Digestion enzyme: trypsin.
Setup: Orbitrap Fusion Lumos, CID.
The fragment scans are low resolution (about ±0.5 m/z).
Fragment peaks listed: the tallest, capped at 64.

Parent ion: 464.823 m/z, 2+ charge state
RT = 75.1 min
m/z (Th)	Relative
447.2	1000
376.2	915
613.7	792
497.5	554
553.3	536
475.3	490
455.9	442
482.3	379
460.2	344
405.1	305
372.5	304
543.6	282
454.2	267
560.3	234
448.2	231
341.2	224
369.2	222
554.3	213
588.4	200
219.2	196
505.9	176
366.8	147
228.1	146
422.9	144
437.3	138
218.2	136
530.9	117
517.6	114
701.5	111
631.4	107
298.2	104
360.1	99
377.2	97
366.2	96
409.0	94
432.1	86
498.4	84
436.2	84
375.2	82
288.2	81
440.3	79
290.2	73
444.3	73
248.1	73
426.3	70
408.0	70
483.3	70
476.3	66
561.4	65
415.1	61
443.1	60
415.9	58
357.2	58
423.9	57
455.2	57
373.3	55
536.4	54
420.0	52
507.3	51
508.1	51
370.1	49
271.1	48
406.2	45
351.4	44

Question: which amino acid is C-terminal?
That is lysine (K).

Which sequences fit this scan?
ALLALAK(tmt)
Assignment confidence: 0.95

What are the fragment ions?
- y1, 376.2
- y2, 447.2
- y3, 560.3
- y4, 631.4
- b3, 298.2
- b4, 369.2
- b5, 482.3
- b6, 553.3
- prec-18^2, 455.9
- b4 13C, 370.1
- y1 13C, 377.2
- y2 13C, 448.2
- b5 13C, 483.3
- b6 13C, 554.3
- y3 13C, 561.4

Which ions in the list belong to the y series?
y1, y2, y3 and y4.